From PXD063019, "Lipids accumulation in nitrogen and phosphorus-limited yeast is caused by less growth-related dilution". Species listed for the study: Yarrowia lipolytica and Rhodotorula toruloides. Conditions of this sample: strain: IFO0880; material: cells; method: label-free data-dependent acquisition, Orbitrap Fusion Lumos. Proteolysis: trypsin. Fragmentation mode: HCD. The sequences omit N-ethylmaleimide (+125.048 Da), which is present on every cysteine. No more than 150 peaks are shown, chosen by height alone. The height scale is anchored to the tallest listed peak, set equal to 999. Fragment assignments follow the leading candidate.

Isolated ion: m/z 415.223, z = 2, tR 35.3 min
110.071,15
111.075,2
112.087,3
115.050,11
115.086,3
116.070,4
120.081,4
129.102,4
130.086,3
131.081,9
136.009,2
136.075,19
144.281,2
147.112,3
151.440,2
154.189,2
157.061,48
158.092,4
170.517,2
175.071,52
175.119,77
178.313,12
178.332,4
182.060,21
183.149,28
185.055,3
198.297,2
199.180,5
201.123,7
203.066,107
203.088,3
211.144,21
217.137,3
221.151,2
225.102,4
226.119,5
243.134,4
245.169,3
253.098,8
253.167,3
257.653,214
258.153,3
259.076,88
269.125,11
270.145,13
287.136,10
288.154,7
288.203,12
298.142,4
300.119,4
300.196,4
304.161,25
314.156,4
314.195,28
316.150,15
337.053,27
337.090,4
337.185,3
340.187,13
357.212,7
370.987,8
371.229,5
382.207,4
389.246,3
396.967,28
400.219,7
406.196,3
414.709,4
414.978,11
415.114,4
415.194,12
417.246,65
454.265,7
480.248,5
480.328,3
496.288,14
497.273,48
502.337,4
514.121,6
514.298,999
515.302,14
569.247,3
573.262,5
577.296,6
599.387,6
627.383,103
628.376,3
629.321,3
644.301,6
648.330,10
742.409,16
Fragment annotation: 175.119 [y1], 304.161 [y2], 417.246 [y3], 514.298 [y4], 257.653 [y4^2], 627.383 [y5], 314.195 [y5^2], 742.409 [y6], 203.066 [b2], 316.150 [b3], 158.092 [y1-17], 287.136 [y2-17], 400.219 [y3-17], 496.288 [y4-18], 497.273 [y4-17], 185.055 [b2-18], 298.142 [b3-18], 175.071 [a2], 288.154 [a3], 183.149 [int LP-28], 211.144 [int LP], 243.134 [int LE], 340.187 [int PLE], 112.087 [imm R-17], 258.153 [y4^2 isotope], 515.302 [y4 isotope]
Sequence: SDLPLER (0.60); or SDIPLER (0.35)
These differ only by I and L, which have the same mass.
Likely interfering peptide: ERDTAAPLLTR [z=3] - 502.337 [y4], 573.262 [b5], 599.387 [y5], 644.301 [b6]